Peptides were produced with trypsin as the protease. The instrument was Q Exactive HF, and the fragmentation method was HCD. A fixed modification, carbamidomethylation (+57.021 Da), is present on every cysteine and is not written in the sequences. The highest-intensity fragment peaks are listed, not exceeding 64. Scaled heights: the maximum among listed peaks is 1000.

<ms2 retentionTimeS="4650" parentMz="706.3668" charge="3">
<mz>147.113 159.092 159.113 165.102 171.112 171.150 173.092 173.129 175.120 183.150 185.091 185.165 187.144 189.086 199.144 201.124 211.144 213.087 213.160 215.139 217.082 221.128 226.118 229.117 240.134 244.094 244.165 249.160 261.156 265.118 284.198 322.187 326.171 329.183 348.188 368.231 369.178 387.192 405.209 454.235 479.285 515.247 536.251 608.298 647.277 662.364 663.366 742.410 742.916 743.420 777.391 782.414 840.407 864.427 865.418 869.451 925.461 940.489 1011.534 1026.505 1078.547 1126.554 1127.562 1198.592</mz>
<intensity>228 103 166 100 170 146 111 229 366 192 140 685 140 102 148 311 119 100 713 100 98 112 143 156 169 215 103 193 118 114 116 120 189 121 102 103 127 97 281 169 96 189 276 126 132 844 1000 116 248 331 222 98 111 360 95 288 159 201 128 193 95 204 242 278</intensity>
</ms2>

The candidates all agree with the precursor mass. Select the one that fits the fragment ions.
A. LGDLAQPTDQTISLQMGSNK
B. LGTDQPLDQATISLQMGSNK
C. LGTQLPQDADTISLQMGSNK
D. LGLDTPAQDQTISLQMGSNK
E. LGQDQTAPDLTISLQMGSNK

B
Matched b and y ions stand at 9 for A, 12 for B, 9 for C, 10 for D and 9 for E.

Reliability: 0.99
What each peak is:
y1	147.113
b2	171.112
a3	244.165
y2	261.156
y3	348.188
b4-H2O	369.178
b4	387.192
y4	405.209
b5	515.247
y5	536.251
y6-NH3	647.277
y7	777.391
b8	840.407
y8	864.427
y10	1078.547